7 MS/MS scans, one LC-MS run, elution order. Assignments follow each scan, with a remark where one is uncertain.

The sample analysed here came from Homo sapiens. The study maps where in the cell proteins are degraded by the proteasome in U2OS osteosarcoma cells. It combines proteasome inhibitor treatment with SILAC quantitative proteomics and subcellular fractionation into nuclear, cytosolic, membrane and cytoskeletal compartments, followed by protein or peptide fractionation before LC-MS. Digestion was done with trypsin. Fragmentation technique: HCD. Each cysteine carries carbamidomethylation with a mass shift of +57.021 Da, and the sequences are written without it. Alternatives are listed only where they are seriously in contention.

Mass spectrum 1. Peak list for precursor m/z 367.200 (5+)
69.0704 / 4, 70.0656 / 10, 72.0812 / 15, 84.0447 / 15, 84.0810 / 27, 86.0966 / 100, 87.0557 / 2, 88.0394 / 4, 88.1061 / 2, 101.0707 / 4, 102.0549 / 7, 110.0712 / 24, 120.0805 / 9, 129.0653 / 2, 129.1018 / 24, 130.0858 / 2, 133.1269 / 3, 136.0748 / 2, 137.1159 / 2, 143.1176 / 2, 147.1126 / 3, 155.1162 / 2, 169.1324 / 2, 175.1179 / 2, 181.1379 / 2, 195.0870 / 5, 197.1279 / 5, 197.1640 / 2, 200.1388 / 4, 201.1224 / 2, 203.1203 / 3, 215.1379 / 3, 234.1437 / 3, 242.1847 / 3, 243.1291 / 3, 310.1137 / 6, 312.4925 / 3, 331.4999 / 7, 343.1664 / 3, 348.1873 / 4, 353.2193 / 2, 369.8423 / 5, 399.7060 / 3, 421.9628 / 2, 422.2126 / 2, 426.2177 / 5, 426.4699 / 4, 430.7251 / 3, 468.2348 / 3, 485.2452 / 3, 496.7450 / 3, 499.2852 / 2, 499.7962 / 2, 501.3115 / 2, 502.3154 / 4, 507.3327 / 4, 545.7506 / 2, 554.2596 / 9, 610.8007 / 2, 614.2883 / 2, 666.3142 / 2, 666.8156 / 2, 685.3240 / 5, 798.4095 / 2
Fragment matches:
86.0966: L/I immonium
84.0810: K-NH3 immonium
129.1018: y1-H2O
110.0712: H immonium
84.0447: E-H2O immonium
554.2596: y10++
331.4999: y9+++
102.0549: E immonium
310.1137: int. DGH
369.8423: y10+++
195.0870: int. GH
685.3240: y6
348.1873: y3
88.0394: D immonium
101.0707: Q immonium
243.1291: y4++
312.4925: y8+++
485.2452: y4
496.7450: y9++
147.1126: y1
242.1847: b2
234.1437: y2
343.1664: y6++
399.7060: y7++
468.2348: y8++
545.7506: y10-NH3++
87.0557: N immonium
666.8156: y12-NH3++ isotope
130.0858: y1-NH3
798.4095: y7
610.8007: y11++
666.3142: y12-NH3++
169.1324: b3-H2O++
614.2883: y5
499.2852: int. KLEQ
Top hit: LKLEQIDGHIAEHNSK
Conf.: 0.99
Modified residues: none | Monoisotopic mass: 1830.9588 Da | Neutral mass: 1830.964 Da

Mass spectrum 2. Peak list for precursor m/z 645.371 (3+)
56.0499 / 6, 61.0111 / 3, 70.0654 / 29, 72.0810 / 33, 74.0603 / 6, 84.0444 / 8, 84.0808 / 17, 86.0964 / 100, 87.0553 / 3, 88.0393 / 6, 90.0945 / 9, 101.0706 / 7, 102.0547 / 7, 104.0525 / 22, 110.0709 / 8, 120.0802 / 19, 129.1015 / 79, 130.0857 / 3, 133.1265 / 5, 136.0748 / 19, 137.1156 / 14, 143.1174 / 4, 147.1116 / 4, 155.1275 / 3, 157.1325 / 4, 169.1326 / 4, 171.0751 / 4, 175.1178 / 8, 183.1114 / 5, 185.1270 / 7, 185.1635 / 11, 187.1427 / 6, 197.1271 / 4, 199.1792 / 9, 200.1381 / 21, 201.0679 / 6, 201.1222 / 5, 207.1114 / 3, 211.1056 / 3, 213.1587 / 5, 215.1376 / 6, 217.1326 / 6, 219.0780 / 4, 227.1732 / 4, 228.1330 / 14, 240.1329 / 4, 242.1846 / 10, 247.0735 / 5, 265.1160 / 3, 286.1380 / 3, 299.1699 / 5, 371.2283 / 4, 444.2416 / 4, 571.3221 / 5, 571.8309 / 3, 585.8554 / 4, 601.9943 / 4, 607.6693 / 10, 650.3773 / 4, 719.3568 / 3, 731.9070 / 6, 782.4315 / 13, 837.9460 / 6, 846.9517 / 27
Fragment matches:
86.0964: L/I immonium
70.0654: P immonium
846.9517: y14++
120.0802: F immonium
136.0748: Y immonium
84.0808: K-NH3 immonium
782.4315: y13++
242.1846: b2
607.6693: y15+++
175.1178: y1
84.0444: E-H2O immonium
102.0547: E immonium
74.0603: T immonium
731.9070: y12++
837.9460: y14-H2O++
650.3773: y11++
585.8554: y10++
371.2283: b3
87.0553: N immonium
Top hit: LKETYEALLARFPNLR
Conf.: 0.90
Modified residues: none | Monoisotopic mass: 1933.0785 Da | Neutral mass: 1933.091 Da

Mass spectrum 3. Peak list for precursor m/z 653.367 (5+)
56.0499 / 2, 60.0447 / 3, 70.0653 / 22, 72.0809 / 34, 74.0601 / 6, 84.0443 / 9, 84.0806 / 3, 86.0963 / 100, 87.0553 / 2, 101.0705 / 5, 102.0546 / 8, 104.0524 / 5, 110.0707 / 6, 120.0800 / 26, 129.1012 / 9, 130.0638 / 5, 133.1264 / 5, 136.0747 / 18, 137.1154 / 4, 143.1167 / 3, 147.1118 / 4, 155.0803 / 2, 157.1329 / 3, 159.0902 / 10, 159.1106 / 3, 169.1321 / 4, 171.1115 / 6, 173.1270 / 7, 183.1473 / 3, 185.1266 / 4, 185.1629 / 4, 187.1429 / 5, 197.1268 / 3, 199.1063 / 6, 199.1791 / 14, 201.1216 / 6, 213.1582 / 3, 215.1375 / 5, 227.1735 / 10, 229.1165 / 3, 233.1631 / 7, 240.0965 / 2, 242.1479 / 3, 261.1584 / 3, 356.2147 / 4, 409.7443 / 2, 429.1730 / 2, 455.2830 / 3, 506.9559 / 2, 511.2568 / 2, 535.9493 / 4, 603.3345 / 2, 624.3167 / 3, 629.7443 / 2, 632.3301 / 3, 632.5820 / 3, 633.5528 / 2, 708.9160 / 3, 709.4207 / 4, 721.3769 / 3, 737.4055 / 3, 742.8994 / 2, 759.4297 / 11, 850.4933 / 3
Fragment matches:
86.0963: L/I immonium
72.0809: V immonium
70.0653: P immonium
759.4297: y13++
159.0902: W immonium
84.0443: E-H2O immonium
129.1012: y1-H2O
102.0546: E immonium
74.0601: y1++
171.1115: a2
199.1063: b2
110.0707: H immonium
201.1216: y2-NH3
215.1375: int. IT
104.0524: M immonium
187.1429: int. IT-CO
169.1321: int. PV-CO
185.1629: int. LV-CO
147.1118: y1
709.4207: y12++ isotope
185.1266: int. LA
84.0806: K-NH3 immonium
708.9160: y12++
213.1582: int. LV
197.1268: int. PV
157.1329: int. LA-CO
229.1165: int. VE
60.0447: S immonium
87.0553: N immonium
409.7443: y7++
Top hit: TPVSITEHPKINEWLTLVEKEMRVTLAK
Conf.: 0.60
Neutral mass: 3261.799 Da

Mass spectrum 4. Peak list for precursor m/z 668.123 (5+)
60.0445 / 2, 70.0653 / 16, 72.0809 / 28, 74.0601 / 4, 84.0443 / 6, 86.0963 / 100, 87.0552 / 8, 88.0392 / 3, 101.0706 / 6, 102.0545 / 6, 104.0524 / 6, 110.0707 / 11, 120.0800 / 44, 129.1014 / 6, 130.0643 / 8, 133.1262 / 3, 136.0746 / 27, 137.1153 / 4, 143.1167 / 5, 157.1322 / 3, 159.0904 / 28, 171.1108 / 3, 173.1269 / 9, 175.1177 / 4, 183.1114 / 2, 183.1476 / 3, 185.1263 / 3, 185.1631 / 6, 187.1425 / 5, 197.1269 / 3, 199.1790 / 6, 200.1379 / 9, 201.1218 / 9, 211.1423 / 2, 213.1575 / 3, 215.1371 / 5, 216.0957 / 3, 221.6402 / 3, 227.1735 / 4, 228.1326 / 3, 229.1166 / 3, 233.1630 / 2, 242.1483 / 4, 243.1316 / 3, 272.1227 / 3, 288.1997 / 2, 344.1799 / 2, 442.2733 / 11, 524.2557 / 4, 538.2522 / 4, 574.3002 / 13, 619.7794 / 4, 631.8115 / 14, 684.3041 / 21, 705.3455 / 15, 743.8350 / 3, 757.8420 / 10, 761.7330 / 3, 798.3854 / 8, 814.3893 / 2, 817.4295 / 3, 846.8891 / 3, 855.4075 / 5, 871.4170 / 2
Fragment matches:
86.0963: L/I immonium
120.0800: F immonium
159.0904: W immonium
136.0746: Y immonium
684.3041: b12++
70.0653: P immonium
705.3455: y11++
631.8115: y10++
574.3002: y9++
110.0707: H immonium
442.2733: y4
757.8420: b13++
200.1379: int. LN-CO
87.0552: N immonium
798.3854: y12++
102.0545: E immonium
84.0443: E-H2O immonium
143.1167: int. LG-CO
855.4075: y13++
74.0601: T immonium
619.7794: b11++
538.2522: b10++
175.1177: y1
221.6402: y4++
185.1263: int. LA
171.1108: int. LG
88.0392: D immonium
228.1326: int. LN
846.8891: y13-NH3++
157.1322: int. LA-CO
183.1476: int. PL-CO
60.0445: a1
211.1423: int. PL
871.4170: b8
Top hit: STHHLASHGFYEFLNWFDERAWYPLGR
Conf.: 0.90
Modified residues: none | Monoisotopic mass: 3335.5689 Da | Neutral mass: 3335.579 Da

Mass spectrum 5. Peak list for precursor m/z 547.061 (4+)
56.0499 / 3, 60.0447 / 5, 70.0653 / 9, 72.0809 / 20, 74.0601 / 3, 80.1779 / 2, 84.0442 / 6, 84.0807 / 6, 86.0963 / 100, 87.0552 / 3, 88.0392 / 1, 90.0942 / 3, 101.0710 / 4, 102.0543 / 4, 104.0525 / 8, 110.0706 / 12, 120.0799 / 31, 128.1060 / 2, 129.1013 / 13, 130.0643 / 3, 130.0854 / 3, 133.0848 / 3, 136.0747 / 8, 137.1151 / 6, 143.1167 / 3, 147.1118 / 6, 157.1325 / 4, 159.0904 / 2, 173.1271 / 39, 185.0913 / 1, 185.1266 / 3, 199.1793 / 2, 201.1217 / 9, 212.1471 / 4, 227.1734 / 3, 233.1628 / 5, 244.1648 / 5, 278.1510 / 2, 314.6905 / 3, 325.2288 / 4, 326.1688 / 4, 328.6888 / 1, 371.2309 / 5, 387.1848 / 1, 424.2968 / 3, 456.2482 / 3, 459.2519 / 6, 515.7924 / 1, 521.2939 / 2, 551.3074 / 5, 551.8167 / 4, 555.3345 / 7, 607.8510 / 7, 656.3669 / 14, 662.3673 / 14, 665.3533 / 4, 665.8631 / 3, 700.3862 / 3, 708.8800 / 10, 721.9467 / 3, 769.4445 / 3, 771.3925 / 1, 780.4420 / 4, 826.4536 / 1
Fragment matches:
86.0963: L/I immonium
173.1271: a2
120.0799: F immonium
662.3673: y17+++
656.3669: b6
129.1013: y1-H2O
110.0706: H immonium
708.8800: y12++
201.1217: b2
104.0525: M immonium
607.8510: y10++
147.1118: y1
459.2519: y7++
84.0807: K-NH3 immonium
60.0447: a1
551.3074: y9++
157.1325: int. AL-CO
780.4420: y6
130.0854: y1-NH3
74.0601: y1++
185.1266: int. AL
87.0552: N immonium
227.1734: int. IL
769.4445: b7
278.1510: y2
199.1793: int. IL-CO
387.1848: int. DALS
515.7924: y8++
88.0392: D immonium
328.6888: b6++
Top hit: SILRDALSDLALHFLNKMK
Conf.: 0.99
Modified residues: none | Monoisotopic mass: 2184.2089 Da | Neutral mass: 2184.215 Da

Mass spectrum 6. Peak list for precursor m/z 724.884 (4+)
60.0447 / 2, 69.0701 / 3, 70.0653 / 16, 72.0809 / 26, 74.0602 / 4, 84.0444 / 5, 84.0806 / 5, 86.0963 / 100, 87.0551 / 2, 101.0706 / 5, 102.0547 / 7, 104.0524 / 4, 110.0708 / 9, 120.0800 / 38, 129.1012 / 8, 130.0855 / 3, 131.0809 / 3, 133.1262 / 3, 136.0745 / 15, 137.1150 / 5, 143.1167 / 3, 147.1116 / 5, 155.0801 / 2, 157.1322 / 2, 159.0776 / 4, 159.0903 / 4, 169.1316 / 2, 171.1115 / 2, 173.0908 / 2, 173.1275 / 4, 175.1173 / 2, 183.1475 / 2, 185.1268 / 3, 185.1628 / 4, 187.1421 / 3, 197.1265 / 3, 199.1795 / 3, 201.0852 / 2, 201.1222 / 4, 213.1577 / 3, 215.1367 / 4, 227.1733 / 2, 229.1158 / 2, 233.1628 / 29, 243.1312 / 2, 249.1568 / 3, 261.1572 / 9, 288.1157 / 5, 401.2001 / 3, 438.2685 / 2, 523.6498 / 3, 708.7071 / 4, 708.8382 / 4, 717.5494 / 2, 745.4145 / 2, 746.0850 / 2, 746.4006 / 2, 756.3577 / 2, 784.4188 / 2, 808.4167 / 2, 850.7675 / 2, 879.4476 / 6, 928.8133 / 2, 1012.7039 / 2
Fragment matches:
86.0963: L/I immonium
120.0800: F immonium
233.1628: a2
136.0745: Y immonium
261.1572: b2
110.0708: H immonium
129.1012: y1-H2O
102.0547: E immonium
879.4476: y21+++
84.0444: E-H2O immonium
101.0706: Q immonium
288.1157: int. SAE
147.1116: y1
84.0806: K-NH3 immonium
74.0602: y1++
215.1367: int. EI-CO
401.2001: int. SAEI
199.1795: int. II-CO
130.0855: y1-NH3
201.0852: int. AE
243.1312: int. EI
227.1733: int. II
60.0447: S immonium
438.2685: y3
173.0908: int. AE-CO
Top hit: IFSAEIIYHLFDAFTKYRQDYKK
Conf.: 0.60
Neutral mass: 2895.507 Da

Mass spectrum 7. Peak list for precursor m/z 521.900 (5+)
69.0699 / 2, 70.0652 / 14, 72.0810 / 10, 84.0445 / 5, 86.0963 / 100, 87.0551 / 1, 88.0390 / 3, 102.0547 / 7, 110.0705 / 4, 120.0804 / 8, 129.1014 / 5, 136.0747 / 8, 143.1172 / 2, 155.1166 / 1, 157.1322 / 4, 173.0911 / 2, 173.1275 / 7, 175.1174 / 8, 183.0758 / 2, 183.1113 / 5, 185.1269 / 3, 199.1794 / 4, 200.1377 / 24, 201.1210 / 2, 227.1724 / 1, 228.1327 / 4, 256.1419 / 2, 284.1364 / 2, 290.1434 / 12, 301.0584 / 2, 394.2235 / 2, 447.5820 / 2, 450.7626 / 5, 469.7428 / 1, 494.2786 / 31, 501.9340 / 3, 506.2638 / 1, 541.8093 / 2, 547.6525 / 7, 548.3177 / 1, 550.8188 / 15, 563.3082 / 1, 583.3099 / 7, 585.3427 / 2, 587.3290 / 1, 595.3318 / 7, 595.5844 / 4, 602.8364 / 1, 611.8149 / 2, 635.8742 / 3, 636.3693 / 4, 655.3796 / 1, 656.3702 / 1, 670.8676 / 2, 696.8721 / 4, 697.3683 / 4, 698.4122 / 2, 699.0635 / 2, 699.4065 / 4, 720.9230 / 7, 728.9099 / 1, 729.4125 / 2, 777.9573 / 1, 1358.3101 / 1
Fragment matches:
86.0963: L/I immonium
494.2786: y8++
200.1377: a2
550.8188: y9++
70.0652: P immonium
290.1434: y2
120.0804: F immonium
175.1174: y1
102.0547: E immonium
720.9230: y13++
173.1275: int. LS-CO
583.3099: b9++
450.7626: y7++
183.1113: int. LS-H2O
84.0445: E-H2O immonium
228.1327: b2
199.1794: int. LL-CO
697.3683: b12++ isotope
696.8721: b12++
110.0705: H immonium
88.0390: D immonium
635.8742: y11++
256.1419: int. PW-CO
394.2235: y6++
201.1210: int. LS
284.1364: int. PW
699.0635: y18+++
541.8093: y9-H2O++
611.8149: b10++
656.3702: y17+++
87.0551: a1
227.1724: int. LL
Top hit: NLPWKFEHIGIGLLSLLLRDDR
Conf.: 0.99
Modified residues: none | Monoisotopic mass: 2604.4540 Da | Neutral mass: 2604.464 Da